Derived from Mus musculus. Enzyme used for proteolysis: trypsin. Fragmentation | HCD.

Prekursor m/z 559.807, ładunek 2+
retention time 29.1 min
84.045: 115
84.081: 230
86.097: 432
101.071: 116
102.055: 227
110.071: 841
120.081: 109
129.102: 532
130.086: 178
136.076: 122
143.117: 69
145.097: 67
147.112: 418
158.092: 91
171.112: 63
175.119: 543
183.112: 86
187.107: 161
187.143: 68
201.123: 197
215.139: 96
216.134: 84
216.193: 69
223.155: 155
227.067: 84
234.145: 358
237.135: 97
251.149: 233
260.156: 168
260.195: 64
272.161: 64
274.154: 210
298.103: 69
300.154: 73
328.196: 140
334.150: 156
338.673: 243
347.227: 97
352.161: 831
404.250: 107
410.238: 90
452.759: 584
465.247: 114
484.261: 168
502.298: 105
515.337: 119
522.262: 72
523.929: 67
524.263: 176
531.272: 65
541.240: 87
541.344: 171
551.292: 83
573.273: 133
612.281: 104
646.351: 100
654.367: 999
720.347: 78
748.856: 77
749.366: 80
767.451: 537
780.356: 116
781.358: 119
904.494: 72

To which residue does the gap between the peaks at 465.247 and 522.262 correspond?
A gap of 57.015 fits glycine (G), residue mass 57.021.

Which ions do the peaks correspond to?
mz,ion
654.367,y6
110.071,imm(H)
352.161,b3
452.759,y8^2
175.119,y1
767.451,y7
86.097,imm(L/I)
251.149,internal HL
484.261,y4
187.107,a2
334.150,b3-18
223.155,internal HL-28
465.247,b4
237.135,internal VH
158.092,y1-17
551.292,precursor-17^2
522.262,b5
143.117,internal LG-28
171.112,internal LG

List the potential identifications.
1. DVHLGIAHTR | 99%

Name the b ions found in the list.
b3, b4 and b5.